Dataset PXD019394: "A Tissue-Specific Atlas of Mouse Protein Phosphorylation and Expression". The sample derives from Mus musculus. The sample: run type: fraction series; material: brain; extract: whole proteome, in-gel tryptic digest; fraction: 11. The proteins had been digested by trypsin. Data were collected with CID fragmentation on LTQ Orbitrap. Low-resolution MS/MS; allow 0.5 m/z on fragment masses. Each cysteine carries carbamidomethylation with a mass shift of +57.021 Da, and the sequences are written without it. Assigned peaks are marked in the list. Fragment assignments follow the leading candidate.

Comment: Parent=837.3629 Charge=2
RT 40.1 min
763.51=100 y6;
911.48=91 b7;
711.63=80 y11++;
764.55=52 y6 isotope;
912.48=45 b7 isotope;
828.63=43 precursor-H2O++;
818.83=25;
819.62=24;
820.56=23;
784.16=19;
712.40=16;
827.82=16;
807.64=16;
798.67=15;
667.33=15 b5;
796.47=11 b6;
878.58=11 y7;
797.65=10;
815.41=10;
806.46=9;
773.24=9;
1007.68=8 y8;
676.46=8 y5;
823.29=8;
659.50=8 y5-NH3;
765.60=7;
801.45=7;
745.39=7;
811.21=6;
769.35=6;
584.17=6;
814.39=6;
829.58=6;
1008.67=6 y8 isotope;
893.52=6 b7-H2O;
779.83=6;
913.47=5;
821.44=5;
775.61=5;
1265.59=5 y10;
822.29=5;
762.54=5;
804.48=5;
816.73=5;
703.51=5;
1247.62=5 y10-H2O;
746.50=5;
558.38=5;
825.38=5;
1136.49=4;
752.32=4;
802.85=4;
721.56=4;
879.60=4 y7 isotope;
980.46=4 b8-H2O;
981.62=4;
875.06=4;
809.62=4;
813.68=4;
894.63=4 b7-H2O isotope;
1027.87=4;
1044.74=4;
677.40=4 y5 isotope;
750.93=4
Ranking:
* HDREEEDSPAFWR [good, 90%]
Modifications: none
Formula: C72H100N22O25
Calculated mass: 1672.7230 Da
Matched intensity: 59%
Backbone bonds with an ion: 6 of 12
Taxon: Mus musculus
Stretches of unproven order: H1-D2, P9-R13